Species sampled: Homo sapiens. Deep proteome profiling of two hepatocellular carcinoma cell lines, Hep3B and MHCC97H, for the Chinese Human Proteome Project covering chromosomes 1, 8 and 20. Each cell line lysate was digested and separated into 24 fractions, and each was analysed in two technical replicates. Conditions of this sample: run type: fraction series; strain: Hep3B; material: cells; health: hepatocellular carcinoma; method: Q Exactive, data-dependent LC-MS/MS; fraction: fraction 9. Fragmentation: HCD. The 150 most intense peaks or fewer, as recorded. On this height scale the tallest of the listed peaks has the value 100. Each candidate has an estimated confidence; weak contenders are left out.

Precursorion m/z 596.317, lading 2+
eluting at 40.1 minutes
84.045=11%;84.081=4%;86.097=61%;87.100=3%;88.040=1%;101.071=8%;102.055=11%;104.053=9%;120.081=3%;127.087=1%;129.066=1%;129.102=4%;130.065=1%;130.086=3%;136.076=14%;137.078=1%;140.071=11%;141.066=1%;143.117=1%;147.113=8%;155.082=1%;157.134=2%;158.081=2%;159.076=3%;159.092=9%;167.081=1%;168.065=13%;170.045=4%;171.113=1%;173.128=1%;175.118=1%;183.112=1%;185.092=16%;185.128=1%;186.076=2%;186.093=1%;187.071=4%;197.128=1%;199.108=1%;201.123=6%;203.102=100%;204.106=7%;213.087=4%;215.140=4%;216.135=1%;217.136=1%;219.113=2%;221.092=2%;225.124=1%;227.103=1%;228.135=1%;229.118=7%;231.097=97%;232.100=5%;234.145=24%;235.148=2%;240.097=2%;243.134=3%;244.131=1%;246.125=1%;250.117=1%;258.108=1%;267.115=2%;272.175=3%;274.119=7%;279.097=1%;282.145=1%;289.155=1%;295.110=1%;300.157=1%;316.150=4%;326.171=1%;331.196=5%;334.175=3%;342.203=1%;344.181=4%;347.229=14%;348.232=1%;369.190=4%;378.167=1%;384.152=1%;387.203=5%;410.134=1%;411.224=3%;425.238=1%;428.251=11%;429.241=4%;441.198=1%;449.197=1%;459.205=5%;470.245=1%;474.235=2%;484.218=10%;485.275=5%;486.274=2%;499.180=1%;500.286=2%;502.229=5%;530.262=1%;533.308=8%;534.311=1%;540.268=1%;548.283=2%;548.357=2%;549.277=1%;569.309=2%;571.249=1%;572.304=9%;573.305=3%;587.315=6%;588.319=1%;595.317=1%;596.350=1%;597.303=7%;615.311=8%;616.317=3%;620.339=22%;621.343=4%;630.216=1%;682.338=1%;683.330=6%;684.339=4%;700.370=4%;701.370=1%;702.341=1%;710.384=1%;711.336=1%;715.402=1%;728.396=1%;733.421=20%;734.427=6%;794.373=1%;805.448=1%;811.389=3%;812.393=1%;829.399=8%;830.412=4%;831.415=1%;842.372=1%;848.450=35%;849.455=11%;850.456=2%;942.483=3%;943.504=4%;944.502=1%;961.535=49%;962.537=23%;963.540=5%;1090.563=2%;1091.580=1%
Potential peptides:
1. TELDLSWISK - very strong, 99%
Explained intensity: 70%; Protein: Deoxyribose-phosphate aldolase (DERA, Q9Y315); Residues: 8-17; Species: Homo sapiens; Residues the ladder does not order: T1-E2
Peak identities: 147.113 (y(1)), 234.145 (y(2)), 347.229 (y(3)), 533.308 (y(4)), 620.339 (y(5)), 733.421 (y(6)), 848.450 (y(7)), 961.535 (y(8)), 231.097 (b(2)), 344.181 (b(3)), 459.205 (b(4)), 129.102 (y(1)-H2O), 130.086 (y(1)-NH3), 216.135 (y(2)-H2O), 213.087 (b(2)-H2O), 326.171 (b(3)-H2O), 441.198 (b(4)-H2O), 203.102 (a(2)), 587.315 (precursor-H2O(2+)), 173.128 (internal-LS-CO), 183.112 (internal-LS-H2O), 201.123 (internal-LS), 215.140 (internal-EL-CO), 225.124 (internal-EL-H2O), 229.118 (internal-LD), 243.134 (internal-EL), 246.125 (internal-SW-CO), 274.119 (internal-SW), 316.150 (internal-DLS), 342.203 (internal-LDL), 369.190 (internal-LSW-H2O), 387.203 (internal-LSW), 474.235 (internal-SWIS), 500.286 (internal-LSWI), 502.229 (internal-DLSW), 84.045 (Imm-E-H2O), 84.081 (Imm-K-NH3), 86.097 (Imm-L/I), 88.040 (Imm-D), 102.055 (Imm-E), 159.092 (Imm-W), 87.100 (Imm-L/I isotope), 204.106 (a(2) isotope), 232.100 (b(2) isotope), 235.148 (y(2) isotope), 348.232 (y(3) isotope), 534.311 (y(4) isotope), 621.343 (y(5) isotope), 734.427 (y(6) isotope), 849.455 (y(7) isotope), 850.456 (y(7) 2nd isotope), 962.537 (y(8) isotope), 963.540 (y(8) 2nd isotope)